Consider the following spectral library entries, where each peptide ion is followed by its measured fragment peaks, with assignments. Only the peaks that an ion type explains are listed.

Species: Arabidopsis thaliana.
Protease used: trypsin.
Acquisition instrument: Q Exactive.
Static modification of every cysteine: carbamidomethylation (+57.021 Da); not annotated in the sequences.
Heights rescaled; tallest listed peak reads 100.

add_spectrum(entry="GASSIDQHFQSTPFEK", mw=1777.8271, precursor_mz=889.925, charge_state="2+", ms2=[(374.174, 34, "internal PFE"), (423.225, 15, "y(3)"), (520.277, 100, "y(4)"), (560.772, 9, "y(9)++"), (682.313, 10, "y(11)++"), (708.356, 17, "y(6)"), (768.365, 17, "a(8)"), (778.351, 14, "b(8)-H2O"), (796.359, 40, "b(8)"), (825.894, 31, "y(14)++"), (836.411, 29, "y(7)"), (880.907, 46, "prec-H2O++"), (943.432, 37, "b(9)"), (983.481, 57, "y(8)"), (1071.493, 24, "b(10)"), (1120.542, 69, "y(9)"), (1158.531, 19, "b(11)"), (1231.564, 29, "y(10)-NH3"), (1241.562, 32, "b(12)-H2O"), (1259.569, 52, "b(12)"), (1363.639, 86, "y(11)"), (1476.718, 24, "y(12)")])
Confidence in the match: secure, 99%

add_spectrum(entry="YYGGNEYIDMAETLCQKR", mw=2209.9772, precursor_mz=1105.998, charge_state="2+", ms2=[(431.271, 2, "y(3)"), (538.194, 5, "b(5)-NH3"), (555.222, 2, "b(5)"), (591.306, 8, "y(4)"), (667.232, 8, "b(6)-NH3"), (684.260, 4, "b(6)"), (704.382, 4, "y(5)"), (764.364, 3, "y(12)++"), (805.437, 13, "y(6)"), (819.327, 2, "a(7)"), (830.310, 3, "b(7)-NH3"), (847.343, 4, "b(7)"), (934.478, 16, "y(7)"), (942.933, 21, "y(16)++"), (1005.514, 30, "y(8)"), (1024.467, 10, "y(17)++"), (1075.431, 3, "b(9)"), (1136.557, 50, "y(9)"), (1233.558, 9, "y(10)-H2O"), (1251.583, 100, "y(10)"), (1364.669, 80, "y(11)"), (1527.734, 74, "y(12)"), (1656.784, 23, "y(13)"), (1770.832, 12, "y(14)"), (1884.870, 37, "y(16)")])
Confidence in the match: secure, 99%